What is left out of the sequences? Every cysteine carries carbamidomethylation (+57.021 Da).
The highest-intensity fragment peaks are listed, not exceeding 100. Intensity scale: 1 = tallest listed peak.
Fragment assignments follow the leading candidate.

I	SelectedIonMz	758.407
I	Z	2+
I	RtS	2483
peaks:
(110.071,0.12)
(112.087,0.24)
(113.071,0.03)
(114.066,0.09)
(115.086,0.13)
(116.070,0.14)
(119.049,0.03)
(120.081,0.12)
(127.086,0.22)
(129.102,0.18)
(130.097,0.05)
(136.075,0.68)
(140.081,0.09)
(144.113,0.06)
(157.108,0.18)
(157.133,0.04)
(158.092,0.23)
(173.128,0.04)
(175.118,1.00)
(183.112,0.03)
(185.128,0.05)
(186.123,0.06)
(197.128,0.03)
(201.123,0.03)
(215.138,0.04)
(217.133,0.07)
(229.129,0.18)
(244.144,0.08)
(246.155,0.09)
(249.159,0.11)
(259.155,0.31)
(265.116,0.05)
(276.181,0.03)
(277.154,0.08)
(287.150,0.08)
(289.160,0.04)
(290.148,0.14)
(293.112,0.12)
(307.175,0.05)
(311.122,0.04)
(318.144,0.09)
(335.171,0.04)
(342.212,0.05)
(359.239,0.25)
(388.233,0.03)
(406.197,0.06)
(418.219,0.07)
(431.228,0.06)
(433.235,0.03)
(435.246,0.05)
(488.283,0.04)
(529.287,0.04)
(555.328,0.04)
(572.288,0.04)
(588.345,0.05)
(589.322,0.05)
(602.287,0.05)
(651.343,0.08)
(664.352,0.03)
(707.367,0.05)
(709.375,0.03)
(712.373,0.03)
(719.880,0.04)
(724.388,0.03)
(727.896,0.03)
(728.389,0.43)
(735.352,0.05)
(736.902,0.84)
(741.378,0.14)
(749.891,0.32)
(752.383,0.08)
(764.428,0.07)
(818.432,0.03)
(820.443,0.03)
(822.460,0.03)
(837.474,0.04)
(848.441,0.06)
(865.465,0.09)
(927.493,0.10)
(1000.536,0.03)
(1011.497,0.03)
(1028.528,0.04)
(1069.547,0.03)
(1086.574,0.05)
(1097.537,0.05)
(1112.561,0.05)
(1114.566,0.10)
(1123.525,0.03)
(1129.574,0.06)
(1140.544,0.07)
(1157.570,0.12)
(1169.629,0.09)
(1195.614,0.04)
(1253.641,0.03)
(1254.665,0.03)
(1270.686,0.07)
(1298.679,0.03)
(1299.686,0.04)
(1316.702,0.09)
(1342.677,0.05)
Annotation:
y1 +R: 175.118
y2 +A: 246.155
y3 +I: 359.239
y4 +E: 488.283
y5 +Y: 651.343
y6 +L: 764.428
y7 +Y: 927.493
b4: 418.219
b5 +K[+43.0058]: 589.322
b6 +Y: 752.383
b7 +L: 865.465
b7²⁺: 433.235
b8 +Y: 1028.528
b9 +E: 1157.570
y1-H2O: 157.108
y1-NH3: 158.092
y2-NH3: 229.129
y3-NH3: 342.212
y10-NH3: 1195.614
y11-NH3: 1342.677
b2-NH3: 287.150
b5-NH3: 572.288
b6-NH3: 735.352
b7-NH3: 848.441
b8-NH3: 1011.497
b9-NH3: 1140.544
a2: 276.181
a6: 724.388
a7: 837.474
a8: 1000.536
a9: 1129.574
precursor-NH3²⁺: 749.891
int. IA-CO: 157.133
int. IA: 185.128
int. YL-CO: 249.159
int. YE-CO: 265.116
int. YL: 277.154
int. YE: 293.112
int. K[+43.0058]Y-CO: 307.175
int. K[+43.0058]Y: 335.171
int. LYE: 406.197
imm R-NH3: 112.087
imm F: 120.081
imm Y: 136.075
ID: RFGGK[+43.0058]YLYEIAR
Probability correct: 90%
Calculated monoisotopic mass: 1514.7994 Da | Explained intensity: 52% | Protein: Albumin (ALB, A0A6I9IHM8) | Neutral mass: 1514.799 Da

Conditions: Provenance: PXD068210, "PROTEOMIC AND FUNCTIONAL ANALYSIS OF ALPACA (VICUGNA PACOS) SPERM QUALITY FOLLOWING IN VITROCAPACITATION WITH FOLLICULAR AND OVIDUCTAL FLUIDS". Biological source: Vicugna pacos. The sample: material: follicular fluid; time: preovulatory (7-9 mm follicles). Peptides were produced with trypsin as the protease. Instrument used: Q Exactive. Fragmentation used: HCD.